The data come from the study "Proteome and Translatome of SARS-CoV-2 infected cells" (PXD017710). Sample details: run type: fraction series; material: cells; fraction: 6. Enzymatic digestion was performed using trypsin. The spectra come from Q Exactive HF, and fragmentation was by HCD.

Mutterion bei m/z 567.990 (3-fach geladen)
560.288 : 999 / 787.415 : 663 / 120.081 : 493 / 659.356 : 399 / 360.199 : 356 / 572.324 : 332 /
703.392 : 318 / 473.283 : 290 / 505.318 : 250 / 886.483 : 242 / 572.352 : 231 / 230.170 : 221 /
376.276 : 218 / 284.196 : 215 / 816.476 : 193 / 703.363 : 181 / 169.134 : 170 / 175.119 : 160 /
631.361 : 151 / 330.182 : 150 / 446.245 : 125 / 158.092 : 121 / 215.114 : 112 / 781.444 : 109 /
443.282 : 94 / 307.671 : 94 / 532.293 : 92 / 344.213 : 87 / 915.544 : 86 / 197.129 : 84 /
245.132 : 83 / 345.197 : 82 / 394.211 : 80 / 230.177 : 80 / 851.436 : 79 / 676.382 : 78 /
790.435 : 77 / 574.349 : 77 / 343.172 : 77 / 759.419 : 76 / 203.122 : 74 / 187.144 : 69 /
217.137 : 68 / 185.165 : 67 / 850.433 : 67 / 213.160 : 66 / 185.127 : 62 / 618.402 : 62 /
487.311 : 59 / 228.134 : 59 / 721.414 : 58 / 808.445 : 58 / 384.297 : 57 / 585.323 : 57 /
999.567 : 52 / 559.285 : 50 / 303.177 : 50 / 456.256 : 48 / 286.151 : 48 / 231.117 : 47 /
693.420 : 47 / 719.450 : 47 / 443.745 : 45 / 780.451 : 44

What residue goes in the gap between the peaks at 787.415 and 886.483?
gap=99.068; residue=valine (V); residue mass=99.068

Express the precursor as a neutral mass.
Neutral mass = 3 × (m/z − 1.00728) = 1700.948 Da.

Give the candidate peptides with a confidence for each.
(+229.16)-DTNVQVLMVLGAGR (99%)

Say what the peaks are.
158.092	y1-NH3
175.119	y1
185.165	int. VL-CO
203.122	int. MV-CO
213.160	int. VL
215.114	y2-NH3
217.137	int. LM-CO
228.134	int. VQ
230.170	whole tag
231.117	int. MV
245.132	int. LM
286.151	y3-NH3
303.177	y3
343.172	y4-NH3
345.197	b1
360.199	y4
446.245	b2
456.256	y5-NH3
473.283	y5
532.293	a3
560.288	b3
572.352	y6
631.361	a4
659.356	b4
703.392	y7
759.419	a5
787.415	b5
816.476	y8
886.483	b6
915.544	y9
999.567	b7

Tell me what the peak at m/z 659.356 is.
Ion: b4. m/z: 659.356. Corresponds to the first 4 residues (DTNV), charge 1+.